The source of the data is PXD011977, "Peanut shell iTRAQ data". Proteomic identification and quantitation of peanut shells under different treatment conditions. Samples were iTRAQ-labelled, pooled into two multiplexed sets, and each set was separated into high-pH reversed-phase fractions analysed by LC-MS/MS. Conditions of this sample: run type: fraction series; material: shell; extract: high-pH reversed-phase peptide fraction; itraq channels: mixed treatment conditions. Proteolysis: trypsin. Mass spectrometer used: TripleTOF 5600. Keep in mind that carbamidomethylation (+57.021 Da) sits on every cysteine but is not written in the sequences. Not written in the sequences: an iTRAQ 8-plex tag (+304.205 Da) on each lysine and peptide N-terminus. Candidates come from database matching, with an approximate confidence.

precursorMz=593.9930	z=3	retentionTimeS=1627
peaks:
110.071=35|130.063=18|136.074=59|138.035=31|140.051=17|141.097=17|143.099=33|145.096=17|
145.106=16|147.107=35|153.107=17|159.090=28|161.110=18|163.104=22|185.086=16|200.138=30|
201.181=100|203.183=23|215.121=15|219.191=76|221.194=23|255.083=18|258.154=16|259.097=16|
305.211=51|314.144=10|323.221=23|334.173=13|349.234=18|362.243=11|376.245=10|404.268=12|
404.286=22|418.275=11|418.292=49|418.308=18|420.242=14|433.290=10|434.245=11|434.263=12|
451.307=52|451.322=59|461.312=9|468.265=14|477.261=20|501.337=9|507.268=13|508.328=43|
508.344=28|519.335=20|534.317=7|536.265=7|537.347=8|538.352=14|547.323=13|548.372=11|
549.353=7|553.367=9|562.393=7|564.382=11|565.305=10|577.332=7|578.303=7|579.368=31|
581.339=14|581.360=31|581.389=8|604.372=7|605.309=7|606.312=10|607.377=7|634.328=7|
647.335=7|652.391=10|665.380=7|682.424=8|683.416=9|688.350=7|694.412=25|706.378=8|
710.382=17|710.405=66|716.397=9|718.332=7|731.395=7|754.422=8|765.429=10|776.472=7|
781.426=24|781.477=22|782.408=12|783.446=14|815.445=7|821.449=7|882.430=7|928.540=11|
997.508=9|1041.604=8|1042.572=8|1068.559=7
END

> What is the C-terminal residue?
K (lysine).

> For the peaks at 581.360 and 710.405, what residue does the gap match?
Spacing 129.045 -> glutamate (E), residue mass 129.043.

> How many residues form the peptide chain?
11 residues in total.

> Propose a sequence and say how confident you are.
LYEAFSAN[Deamidated]AGK (confident)

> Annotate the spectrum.
* 710.41 = b3
* 451.32 = y1
* 136.07 = Imm-Y
* 305.21 = whole tag
* 418.29 = b1
* 581.36 = b2
* 579.37 = y3
* 508.34 = y2
* 694.41 = y4
* 781.43 = b4
* 765.43 = y5
* 553.37 = a2
* 1068.56 = b7-H2O

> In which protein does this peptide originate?
Allene oxide synthase (Ahy_A10g046823, A0A445B0S3), residues 250 to 260; number of other genes with the same peptide: 1.